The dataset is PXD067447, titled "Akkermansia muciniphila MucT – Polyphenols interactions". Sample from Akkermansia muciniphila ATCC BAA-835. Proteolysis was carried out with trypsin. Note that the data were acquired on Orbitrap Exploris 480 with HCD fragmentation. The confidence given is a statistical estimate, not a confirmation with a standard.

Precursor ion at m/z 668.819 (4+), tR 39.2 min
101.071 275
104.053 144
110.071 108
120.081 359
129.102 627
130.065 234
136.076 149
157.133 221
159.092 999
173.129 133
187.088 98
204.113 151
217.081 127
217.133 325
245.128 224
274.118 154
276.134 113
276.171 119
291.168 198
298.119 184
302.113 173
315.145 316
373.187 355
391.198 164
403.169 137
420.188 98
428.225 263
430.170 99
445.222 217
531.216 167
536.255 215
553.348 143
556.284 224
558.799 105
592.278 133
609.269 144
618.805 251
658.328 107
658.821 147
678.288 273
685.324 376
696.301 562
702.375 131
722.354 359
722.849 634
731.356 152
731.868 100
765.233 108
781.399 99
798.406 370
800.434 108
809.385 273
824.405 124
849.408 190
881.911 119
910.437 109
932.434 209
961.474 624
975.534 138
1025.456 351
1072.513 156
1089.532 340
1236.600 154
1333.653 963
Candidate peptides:
#1 FKDSMSITDWQPFQYLEQHGSK (0.99)
Chemical formula: C121H174N30O37S
Calculated monoisotopic mass: 2671.2377 Da
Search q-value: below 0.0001
Identified fragments: 101.071 Imm-Q; 104.053 Imm-M; 110.071 Imm-H; 120.081 Imm-F; 129.102 y1-H2O; 136.076 Imm-Y; 159.092 Imm-W; 217.081 int. TD; 217.133 int. PF-CO; 245.128 int. PF; 274.118 int. DW-CO; 276.134 int. FQ; 276.171 b2; 291.168 y3; 302.113 int. DW; 315.145 int. WQ; 373.187 b3-H2O; 391.198 b3; 428.225 y4; 430.170 int. DWQ; 445.222 y11^3; 531.216 int. TDWQ; 556.284 y5; 609.269 b5; 618.805 y10^2; 658.328 y11-H2O^2; 658.821 y11-NH3^2; 678.288 b6-H2O; 685.324 y6; 696.301 b6; 722.354 y12-H2O^2; 722.849 y12-NH3^2; 731.356 y12^2; 798.406 y7; 809.385 b7; 824.405 y13^2; 881.911 y14^2; 910.437 b8; 932.434 y15^2; 961.474 y8; 1025.456 b9; 1072.513 y9-NH3; 1089.532 y9; 1236.600 y10; 1333.653 y11